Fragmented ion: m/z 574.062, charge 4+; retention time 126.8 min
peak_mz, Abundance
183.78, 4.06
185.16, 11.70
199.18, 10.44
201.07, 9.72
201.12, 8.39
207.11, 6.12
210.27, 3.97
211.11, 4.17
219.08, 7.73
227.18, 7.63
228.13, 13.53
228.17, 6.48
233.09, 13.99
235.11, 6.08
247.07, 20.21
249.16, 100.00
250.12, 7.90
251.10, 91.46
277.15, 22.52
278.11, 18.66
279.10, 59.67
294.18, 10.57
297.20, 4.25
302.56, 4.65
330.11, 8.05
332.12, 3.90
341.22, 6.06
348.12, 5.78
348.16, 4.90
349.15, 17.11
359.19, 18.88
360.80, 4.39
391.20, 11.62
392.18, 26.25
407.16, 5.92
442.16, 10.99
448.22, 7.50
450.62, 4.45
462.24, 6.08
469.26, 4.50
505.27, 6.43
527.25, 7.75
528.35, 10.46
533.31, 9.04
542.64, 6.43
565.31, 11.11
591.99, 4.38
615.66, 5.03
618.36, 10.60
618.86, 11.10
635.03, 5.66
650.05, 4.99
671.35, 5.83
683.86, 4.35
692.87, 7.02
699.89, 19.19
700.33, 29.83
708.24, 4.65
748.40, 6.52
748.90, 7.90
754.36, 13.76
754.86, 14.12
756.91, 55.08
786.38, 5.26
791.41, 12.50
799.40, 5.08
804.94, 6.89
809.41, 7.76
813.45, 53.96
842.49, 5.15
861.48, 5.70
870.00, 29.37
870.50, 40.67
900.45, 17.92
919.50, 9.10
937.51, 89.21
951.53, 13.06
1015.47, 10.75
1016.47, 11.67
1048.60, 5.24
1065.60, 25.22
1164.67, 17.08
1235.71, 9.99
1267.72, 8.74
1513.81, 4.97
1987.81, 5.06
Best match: LYDYLINYAVKPERPVPDK
P(correct): 99%
Calculated monoisotopic mass: 2292.2154 Da; Taxon: Chlorobaculum tepidum; Precursor neutral mass: 2292.219 Da; Order not fixed by the main ion series: L1-Y2, P12-V16, P17-K19
Peak assignments: internal LI-CO (199.18) | internal YA-CO (207.11) | internal LI (227.18) | internal IN (228.13) | internal VK (228.17) | internal YA (235.11) | a2 (249.16) | internal NY-CO (250.12) | internal YD-CO (251.10) | b2 (277.15) | internal NY (278.11) | internal YD (279.10) | internal PVP (294.18) | internal LIN (341.22) | internal NYA (349.15) | y3 (359.19) | internal INY (391.20) | b3 (392.18) | internal YDY (442.16) | internal NYAV (448.22) | internal INYA (462.24) | y8++ (469.26) | internal DYLI (505.27) | y9++ (533.31) | y14+++ (542.64) | y11++ (618.36) | y11++ M+1 (618.86) | y12++ (699.89) | y13-NH3++ (748.40) | y13-NH3++ M+1 (748.90) | y13++ (756.91) | y14-NH3++ (804.94) | y14++ (813.45) | y15-NH3++ (861.48) | y15++ (870.00) | y15++ M+1 (870.50) | y8-H2O (919.50) | y8 (937.51) | y16++ (951.53) | y9 (1065.60) | y10 (1164.67) | y11 (1235.71)

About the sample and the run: The sample under study is from Chlorobaculum tepidum TLS. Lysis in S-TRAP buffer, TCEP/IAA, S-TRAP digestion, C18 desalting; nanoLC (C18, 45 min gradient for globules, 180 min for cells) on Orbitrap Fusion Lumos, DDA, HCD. Sample details: material: whole cell lysate; time: 20 hours post incubation. The protein sample was treated with trypsin for digestion. Fragmentation | HCD.